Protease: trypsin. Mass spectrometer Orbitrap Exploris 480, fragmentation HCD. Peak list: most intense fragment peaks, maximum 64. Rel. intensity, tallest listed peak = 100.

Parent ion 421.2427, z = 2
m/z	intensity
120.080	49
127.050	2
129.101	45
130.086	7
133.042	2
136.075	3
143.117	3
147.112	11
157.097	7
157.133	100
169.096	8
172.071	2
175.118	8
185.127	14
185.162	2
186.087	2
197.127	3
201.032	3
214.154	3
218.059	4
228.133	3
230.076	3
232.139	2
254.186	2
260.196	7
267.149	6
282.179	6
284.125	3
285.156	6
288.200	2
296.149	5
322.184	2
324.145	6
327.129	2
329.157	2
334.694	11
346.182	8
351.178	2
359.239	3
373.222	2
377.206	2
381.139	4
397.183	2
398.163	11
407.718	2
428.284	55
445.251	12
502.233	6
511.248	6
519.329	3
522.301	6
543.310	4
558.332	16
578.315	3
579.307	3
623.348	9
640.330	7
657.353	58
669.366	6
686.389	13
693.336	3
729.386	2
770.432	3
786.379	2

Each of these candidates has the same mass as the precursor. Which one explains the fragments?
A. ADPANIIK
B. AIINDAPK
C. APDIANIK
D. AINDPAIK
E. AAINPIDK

AINDPAIK, candidate D.

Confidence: confident
Peaks accounted for:
y1: 147.112
y2: 260.196
y4: 428.284
y5: 543.310
y6: 657.353
y7: 770.432
b2: 185.127
b5: 511.248
y1-H2O: 129.101
y1-NH3: 130.086
y6-NH3: 640.330
y7-NH3(2+): 377.206
a2: 157.133
internal-PA: 169.096
internal-IN: 228.133
internal-ND: 230.076
internal-PAI: 282.179
internal-DPA: 284.125
internal-NDP: 327.129
internal-NDPA: 398.163